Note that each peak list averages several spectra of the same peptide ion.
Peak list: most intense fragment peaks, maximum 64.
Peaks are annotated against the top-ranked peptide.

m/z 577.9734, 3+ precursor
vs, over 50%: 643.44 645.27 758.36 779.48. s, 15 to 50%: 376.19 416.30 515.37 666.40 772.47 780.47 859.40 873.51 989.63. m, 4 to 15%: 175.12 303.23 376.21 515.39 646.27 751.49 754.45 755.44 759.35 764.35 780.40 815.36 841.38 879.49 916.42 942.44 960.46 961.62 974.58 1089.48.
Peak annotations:
- 175.12: y(1)+
- 303.23: y(2)+
- 416.30: y(3)+
- 515.37: y(4)+
- 643.44: y(5)+
- 645.27: b(5)+
- 646.27: b(5)+ M+1
- 754.45: y(6)-H2O+
- 755.44: y(6)-NH3+
- 758.36: b(6)+
- 759.35: b(6)+ M+1
- 772.47: y(6)+
- 841.38: b(7)-H2O+
- 859.40: b(7)+
- 873.51: y(7)+
- 942.44: b(8)-H2O+
- 960.46: b(8)+
- 974.58: y(8)+
- 1089.48: b(9)+
Leading candidate: [Acetyl]-MDRAELTTEQVLKR
Probability correct: 0.99
Alternative assignments: none found
Mods: acetylation on the N-terminus | Formula: C72H126N22O25S | Matched intensity: 72% | Residues whose order the peaks leave open: M1-E5

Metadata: The sample comes from Zea mays. The spectra were recorded with CID fragmentation.